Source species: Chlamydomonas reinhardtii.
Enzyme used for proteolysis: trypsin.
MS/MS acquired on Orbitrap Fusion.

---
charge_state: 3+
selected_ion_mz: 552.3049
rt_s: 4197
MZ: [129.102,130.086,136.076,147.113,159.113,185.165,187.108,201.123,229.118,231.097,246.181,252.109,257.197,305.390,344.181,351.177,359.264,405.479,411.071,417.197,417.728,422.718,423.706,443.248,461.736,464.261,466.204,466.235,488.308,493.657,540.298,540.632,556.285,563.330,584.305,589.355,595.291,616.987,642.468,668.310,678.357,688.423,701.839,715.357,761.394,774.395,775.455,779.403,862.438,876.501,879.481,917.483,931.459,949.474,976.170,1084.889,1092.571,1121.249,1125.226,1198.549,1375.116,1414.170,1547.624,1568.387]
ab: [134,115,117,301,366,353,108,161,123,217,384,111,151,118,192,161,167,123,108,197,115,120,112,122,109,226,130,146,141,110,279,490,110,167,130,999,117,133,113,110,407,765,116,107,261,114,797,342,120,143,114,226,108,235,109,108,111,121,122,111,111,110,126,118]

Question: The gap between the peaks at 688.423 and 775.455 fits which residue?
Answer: The interval measures 87.032 and matches serine (S), residue mass 87.032.

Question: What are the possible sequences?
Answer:
1. LVNHVDTTSVTEIVK (0.99)

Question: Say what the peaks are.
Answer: y1 +K = 147.113 | y2 +V = 246.181 | y3 +I = 359.264 | y4 +E = 488.308 | y5 +T = 589.355 | y6 +V = 688.423 | y7 +S = 775.455 | y8 +T = 876.501 | y10 +DT = 1092.571 | b4 = 464.261 | b5 +V = 563.330 | b6 +D = 678.357 | b7 +T = 779.403 | b11++ = 584.305 | y1-H2O = 129.102 | y1-NH3 = 130.086 | b7-H2O = 761.394 | b8-H2O = 862.438 | b9-H2O = 949.474 | a2 = 185.165 | internal-SV-CO = 159.113 | internal-SV = 187.108 | internal-VT = 201.123 | internal-TE = 231.097 | internal-NH = 252.109 | internal-TEI = 344.181 | internal-VNH = 351.177 | internal-VDTT = 417.197 | internal-VTEI = 443.248 | internal-NHVD = 466.204

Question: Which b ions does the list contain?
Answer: b4, b5, b6, b7 and b11.

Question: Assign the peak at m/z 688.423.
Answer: The peak at m/z 688.423 is y6: the last 6 residues (VTEIVK), charge 1+.